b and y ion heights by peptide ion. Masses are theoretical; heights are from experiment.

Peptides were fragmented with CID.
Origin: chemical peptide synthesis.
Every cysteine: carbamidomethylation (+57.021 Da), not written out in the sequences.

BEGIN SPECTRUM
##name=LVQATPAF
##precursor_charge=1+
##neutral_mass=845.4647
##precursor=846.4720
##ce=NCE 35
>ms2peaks
334.18(100) (y3+)
341.22(50) (b3+)
412.26(50) (b4+)
435.22(70) (y4+)
506.26(20) (y5+)
513.30(1000) (b5+)
610.36(20) (b6+)
634.32(60) (y6+)
681.39(180) (b7+)
END SPECTRUM

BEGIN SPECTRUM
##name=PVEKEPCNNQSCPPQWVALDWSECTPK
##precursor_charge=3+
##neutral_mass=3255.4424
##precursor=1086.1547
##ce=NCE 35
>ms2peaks
454.27(20) (b4+)
505.24(20) (y4+)
583.31(40) (b5+)
634.29(20) (y5+)
680.36(10) (b6+)
721.32(50) (y6+)
722.30(40) (b12++)
770.83(10) (b13++)
810.38(20) (y13++)
840.39(10) (b7+)
858.91(20) (y14++)
883.39(60) (b15++)
907.40(1000) (y7+)
954.43(30) (b8+)
976.42(70) (b16++)
987.45(70) (y16++)
1022.42(220) (y8+)
1025.96(160) (b17++)
1061.48(70) (b18++)
1068.48(80) (b9+)
1118.02(50) (b19++)
1135.51(110) (y9+)
1175.53(90) (b20++)
1196.54(40) (b10+)
1206.55(290) (y10+)
1209.04(110) (y20++)
1268.57(30) (b21++)
1283.57(50) (b11+)
1305.61(120) (y11+)
1443.60(240) (b12+)
1491.69(60) (y12+)
1530.67(20) (y25++)
1716.81(30) (y14+)
1813.86(70) (y15+)
END SPECTRUM

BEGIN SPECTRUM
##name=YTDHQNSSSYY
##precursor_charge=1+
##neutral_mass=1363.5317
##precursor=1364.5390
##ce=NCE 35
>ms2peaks
517.20(60) (b4+)
645.26(280) (b5+)
720.28(10) (y6+)
759.31(220) (b6+)
846.34(230) (b7+)
848.34(60) (y7+)
933.37(200) (b8+)
985.40(450) (y8+)
1020.40(250) (b9+)
1100.43(130) (y9+)
1183.47(1000) (b10+)
1201.48(70) (y10+)
END SPECTRUM

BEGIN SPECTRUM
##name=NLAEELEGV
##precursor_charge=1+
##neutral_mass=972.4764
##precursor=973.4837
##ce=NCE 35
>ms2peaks
304.15(20) (y3+)
417.23(10) (y4+)
428.21(40) (b4+)
546.28(50) (y5+)
557.26(190) (b5+)
670.34(520) (b6+)
675.32(70) (y6+)
746.36(90) (y7+)
799.38(1000) (b7+)
856.40(680) (b8+)
859.44(30) (y8+)
END SPECTRUM

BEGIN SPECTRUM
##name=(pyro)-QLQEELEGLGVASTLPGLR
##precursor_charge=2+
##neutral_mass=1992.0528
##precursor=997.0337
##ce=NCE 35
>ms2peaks
288.20(20) (y2+)
345.22(10) (y3+)
353.18(30) (b3+)
442.28(1000) (y4+)
482.22(30) (b4+)
555.36(360) (y5+)
611.27(120) (b5+)
656.41(180) (y6+)
724.35(140) (b6+)
743.44(520) (y7+)
814.48(410) (y8+)
853.39(100) (b7+)
884.98(10) (y17++)
910.42(260) (b8+)
913.55(120) (y9+)
970.57(480) (y10+)
1023.50(300) (b9+)
1080.52(170) (b10+)
1083.65(40) (y11+)
1140.67(180) (y12+)
1179.59(390) (b11+)
1250.63(380) (b12+)
1269.72(50) (y13+)
1337.66(90) (b13+)
1382.80(20) (y14+)
1438.71(20) (b14+)
1551.79(110) (b15+)
1705.86(20) (b17+)
1818.95(50) (b18+)
END SPECTRUM

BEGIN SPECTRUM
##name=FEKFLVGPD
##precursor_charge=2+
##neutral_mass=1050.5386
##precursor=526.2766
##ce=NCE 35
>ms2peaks
231.10(290) (y2+)
277.12(240) (b2+)
288.12(740) (y3+)
387.19(240) (y4+)
388.22(40) (y7++)
405.21(60) (b3+)
459.76(60) (b8++)
500.27(80) (y5+)
552.28(50) (b4+)
647.34(150) (y6+)
665.37(240) (b5+)
764.43(1000) (b6+)
775.43(740) (y7+)
821.46(210) (b7+)
904.48(40) (y8+)
END SPECTRUM

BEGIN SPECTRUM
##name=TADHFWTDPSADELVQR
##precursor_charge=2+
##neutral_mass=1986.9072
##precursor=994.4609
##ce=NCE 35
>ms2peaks
402.25(10) (y3+)
425.18(40) (b4+)
515.33(30) (y4+)
572.25(160) (b5+)
644.37(130) (y5+)
758.33(130) (b6+)
759.40(80) (y6+)
830.44(30) (y7+)
850.90(120) (y14++)
859.37(70) (b7+)
908.42(40) (y15++)
917.47(20) (y8+)
974.40(600) (b8+)
1014.52(1000) (y9+)
1129.55(140) (y10+)
1229.52(10) (b11+)
1230.60(200) (y11+)
1344.55(50) (b12+)
1416.68(230) (y12+)
1473.59(10) (b13+)
1563.74(70) (y13+)
1685.74(20) (b15+)
1813.80(10) (b16+)
END SPECTRUM